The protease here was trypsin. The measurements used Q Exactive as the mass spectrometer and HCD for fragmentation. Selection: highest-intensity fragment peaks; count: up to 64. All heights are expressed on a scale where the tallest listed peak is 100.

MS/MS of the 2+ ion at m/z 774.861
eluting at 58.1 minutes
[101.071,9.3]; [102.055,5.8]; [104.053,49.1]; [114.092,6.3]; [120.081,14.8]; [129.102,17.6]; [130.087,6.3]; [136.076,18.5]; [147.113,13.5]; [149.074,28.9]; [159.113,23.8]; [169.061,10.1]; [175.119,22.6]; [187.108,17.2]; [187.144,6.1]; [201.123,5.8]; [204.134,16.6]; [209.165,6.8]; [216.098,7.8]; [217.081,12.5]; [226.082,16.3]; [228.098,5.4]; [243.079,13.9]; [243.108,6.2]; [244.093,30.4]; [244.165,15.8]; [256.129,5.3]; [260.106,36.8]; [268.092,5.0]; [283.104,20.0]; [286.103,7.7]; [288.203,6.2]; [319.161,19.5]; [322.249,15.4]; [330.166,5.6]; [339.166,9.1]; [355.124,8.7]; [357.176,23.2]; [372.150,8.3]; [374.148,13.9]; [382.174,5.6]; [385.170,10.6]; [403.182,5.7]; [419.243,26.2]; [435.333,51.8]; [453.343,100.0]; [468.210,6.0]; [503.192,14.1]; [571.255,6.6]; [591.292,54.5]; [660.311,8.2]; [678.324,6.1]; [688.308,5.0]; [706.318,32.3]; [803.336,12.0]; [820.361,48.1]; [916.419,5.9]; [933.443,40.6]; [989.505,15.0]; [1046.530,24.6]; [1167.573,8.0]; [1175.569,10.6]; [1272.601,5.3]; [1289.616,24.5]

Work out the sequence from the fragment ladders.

The precursor m/z of 774.861 at charge 2+ translates to a neutral mass of 1547.707 Da.

With water plus a proton (19.018) as the starting point, the y ladder from the C-terminus reads:
y1 175.119: +156.101 = R
y2 288.203: +113.084 = L/I
y3 419.243: +131.040 = M
y5 591.292: +172.049 = a gap (could be D + G, in either order)
y6 706.318: +115.026 = a gap consistent with D
y7 820.361: +114.043 = N
y8 933.443: +113.082 = L/I
y9 1046.530: +113.087 = L/I
y10 1175.569: +129.039 = E
y11 1289.616: +114.047 = N
Remainder from the last y ion to MH+: 259.10 = a gap (could be C + R, or M + Q, in either order)

In the b series, reading runs from the N-terminus and begins at a proton (1.007):
b2 260.106: +259.099 = a gap (could be C + R, or M + Q, in either order)
b3 374.148: +114.042 = N
b4 503.192: +129.044 = E

Result: {259.099}NELLN{115.026}{172.049}MLR, incomplete where a mass is shown. L = Leu or Ile.

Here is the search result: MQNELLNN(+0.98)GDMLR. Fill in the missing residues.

MQ accounts for the 259.099 gap (calc. 259.099).
N(+0.98) accounts for the 115.026 gap (calc. 115.027).
GD accounts for the 172.049 gap (calc. 172.048).
Calculated mass 1547.707 Da; observed 1547.707 Da.

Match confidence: very high, 99%
Assigned peaks:
imm Q: 101.071
imm E: 102.055
imm M: 104.053
y1: 175.119
internal NE-CO: 216.098
internal NE-H2O: 226.082
b2-NH3: 243.079
internal QN: 243.108
internal NE: 244.093
b2: 260.106
y2: 288.203
internal NEL-H2O: 339.166
internal NEL: 357.176
internal QNE: 372.150
b3: 374.148
y3: 419.243
b4: 503.192
y5: 591.292
y6-H2O: 688.308
y6: 706.318
y7-NH3: 803.336
y7: 820.361
y8-NH3: 916.419
y8: 933.443
y9: 1046.530
y10: 1175.569
y11: 1289.616